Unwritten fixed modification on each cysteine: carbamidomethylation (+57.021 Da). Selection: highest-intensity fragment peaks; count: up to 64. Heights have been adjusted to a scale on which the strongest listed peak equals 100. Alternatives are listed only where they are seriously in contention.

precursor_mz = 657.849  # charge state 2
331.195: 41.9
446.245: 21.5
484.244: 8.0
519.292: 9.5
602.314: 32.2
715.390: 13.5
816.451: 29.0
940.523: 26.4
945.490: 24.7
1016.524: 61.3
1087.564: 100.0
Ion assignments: y3 at 331.195, y6 at 602.314, y7 at 715.390, y8 at 816.451, y9 at 945.490, y10 at 1016.524, y11 at 1087.564
Ranking:
1) NLAAETLGVDPSK (secure, 99%)
Mods: none | Chemical formula: C56H95N15O21 | Bond coverage: 7 of 12 | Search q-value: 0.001 | Neutral mass: 1313.683 Da | Termini: one end was not made by the enzyme

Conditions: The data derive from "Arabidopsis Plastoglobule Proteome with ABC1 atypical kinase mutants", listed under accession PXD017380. The biological material was derived from Arabidopsis thaliana. Sample conditions: strain: Col-0; time: 2.5 weeks growth; medium: soil, 16 hour photoperiod. Proteins were proteolysed with trypsin. MS used: Q Exactive.